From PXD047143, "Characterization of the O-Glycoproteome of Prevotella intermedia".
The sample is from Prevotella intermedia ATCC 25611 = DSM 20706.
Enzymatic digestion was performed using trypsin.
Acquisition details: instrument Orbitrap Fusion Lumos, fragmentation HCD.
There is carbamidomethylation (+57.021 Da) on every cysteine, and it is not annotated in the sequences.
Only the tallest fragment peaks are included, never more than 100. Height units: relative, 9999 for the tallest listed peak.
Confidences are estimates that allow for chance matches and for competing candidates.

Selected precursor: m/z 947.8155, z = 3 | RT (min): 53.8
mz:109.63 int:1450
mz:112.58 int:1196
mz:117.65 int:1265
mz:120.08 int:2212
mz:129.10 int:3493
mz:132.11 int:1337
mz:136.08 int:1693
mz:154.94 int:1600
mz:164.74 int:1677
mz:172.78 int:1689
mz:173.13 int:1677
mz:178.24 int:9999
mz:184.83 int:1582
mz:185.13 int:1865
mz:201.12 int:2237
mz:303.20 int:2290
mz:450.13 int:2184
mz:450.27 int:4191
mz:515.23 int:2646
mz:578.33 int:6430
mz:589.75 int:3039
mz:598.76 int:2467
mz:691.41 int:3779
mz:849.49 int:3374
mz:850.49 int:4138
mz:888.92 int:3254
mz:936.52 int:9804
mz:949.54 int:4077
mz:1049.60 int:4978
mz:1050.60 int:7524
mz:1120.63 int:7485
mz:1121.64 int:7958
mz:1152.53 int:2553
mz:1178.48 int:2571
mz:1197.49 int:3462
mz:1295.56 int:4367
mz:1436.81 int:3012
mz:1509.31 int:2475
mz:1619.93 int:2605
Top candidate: VKGDQM[Oxidation]GMCATVINSLALSSALGAFGVK (tentative, 45%); alternatively VKGDQMGM[Oxidation]CATVINSLALSSALGAFGVK (tentative, 40%)
These differ only in where the modification sits.
Protein: Uridylate kinase (pyrH, A0A2A6EDY8); Precursor neutral mass: 2840.425 Da
Annotation (top candidate): {"120.08": "imm F", "129.10": "y1-H2O", "303.20": "y3", "450.27": "y4", "578.33": "y6", "691.41": "y7", "849.49": "y9", "936.52": "y10", "1049.60": "y11", "1120.63": "y12", "1121.64": "y12 M+1"}